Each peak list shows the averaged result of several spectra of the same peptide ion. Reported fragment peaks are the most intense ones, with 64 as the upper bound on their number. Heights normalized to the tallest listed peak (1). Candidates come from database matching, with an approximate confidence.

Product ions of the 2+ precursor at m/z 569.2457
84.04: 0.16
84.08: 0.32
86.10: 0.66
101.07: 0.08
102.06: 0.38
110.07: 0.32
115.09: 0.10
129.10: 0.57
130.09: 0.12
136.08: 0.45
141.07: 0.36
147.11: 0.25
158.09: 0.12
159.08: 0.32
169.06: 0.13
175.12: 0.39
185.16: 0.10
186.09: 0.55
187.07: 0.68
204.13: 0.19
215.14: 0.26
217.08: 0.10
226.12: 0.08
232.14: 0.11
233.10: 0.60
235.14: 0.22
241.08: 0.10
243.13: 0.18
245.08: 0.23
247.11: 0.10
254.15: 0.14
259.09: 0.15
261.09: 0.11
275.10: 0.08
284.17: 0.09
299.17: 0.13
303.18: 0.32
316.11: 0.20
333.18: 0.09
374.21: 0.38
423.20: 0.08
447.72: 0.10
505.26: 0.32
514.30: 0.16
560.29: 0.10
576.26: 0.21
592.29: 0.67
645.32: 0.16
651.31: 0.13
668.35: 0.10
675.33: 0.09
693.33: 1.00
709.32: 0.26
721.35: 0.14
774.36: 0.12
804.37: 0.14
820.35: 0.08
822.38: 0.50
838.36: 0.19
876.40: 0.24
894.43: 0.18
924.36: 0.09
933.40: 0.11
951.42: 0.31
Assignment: ADEETSMAGAR
Confidence: 0.99
Mods: none
Molecular formula: C43H72N14O20S
Monoisotopic mass: 1136.4768 Da
Bond coverage: 8 of 10
From protein: Acetylornithine deacetylase (argE, P23908)
Location: 142-152
Taxon: Escherichia coli
Explained peaks: y7 at 693.33, b2 at 187.07, y6 at 592.29, y8 at 822.38, y1 at 175.12, Imm-E at 102.06, y4 at 374.21, y3 at 303.18, a2 at 159.08, y5 at 505.26, y9 at 951.42, b3 at 316.11, Imm-E-H2O at 84.04, y8-H2O at 804.37, b2-H2O at 169.06, y1-NH3 at 158.09, y9-H2O at 933.40, y7-H2O at 675.33

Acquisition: Sample organism: Escherichia coli. Peptides were fragmented with HCD.